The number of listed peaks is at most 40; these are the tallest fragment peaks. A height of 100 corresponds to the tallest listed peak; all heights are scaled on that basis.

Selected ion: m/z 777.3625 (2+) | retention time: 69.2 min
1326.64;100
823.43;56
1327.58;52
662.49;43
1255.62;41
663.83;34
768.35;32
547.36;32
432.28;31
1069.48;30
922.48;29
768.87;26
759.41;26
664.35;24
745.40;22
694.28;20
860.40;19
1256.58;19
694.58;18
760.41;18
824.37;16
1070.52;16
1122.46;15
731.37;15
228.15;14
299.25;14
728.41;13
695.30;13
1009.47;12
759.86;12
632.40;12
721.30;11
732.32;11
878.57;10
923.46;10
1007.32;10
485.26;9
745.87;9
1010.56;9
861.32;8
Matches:
* VQAGEM[Oxidation]VEFDSGLR [near certain]
Modified residues: oxidation on M6
Molecular formula: C65H104N18O24S
Intensity explained: 69%
Backbone bonds with an ion: 8 of 13
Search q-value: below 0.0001
Observed mass: 1552.710 Da
Order not fixed by the main ion series: V1-Q2, G4-E5, S11-R14
Identified fragments: 1326.64 (y12) | 823.43 (y7) | 1327.58 (y12 isotope) | 1255.62 (y11) | 663.83 (y12^2) | 768.35 (parent-H2O^2) | 547.36 (y5) | 432.28 (y4) | 1069.48 (y9) | 922.48 (y8) | 694.28 (y6) | 860.40 (b8) | 1256.58 (y11 isotope) | 824.37 (y7 isotope) | 1070.52 (y9 isotope) | 1122.46 (b10) | 731.37 (b7) | 228.15 (b2) | 299.25 (b3) | 632.40 (b6) | 923.46 (y8 isotope) | 485.26 (b5) | 861.32 (b8 isotope)

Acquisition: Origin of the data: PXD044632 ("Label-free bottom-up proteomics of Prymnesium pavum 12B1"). The biological source of the sample is Prymnesium parvum. The digesting enzyme was trypsin. Instrument and fragmentation method: Orbitrap Fusion, CID. Fragments were measured at unit resolution, so match them within 0.5 m/z.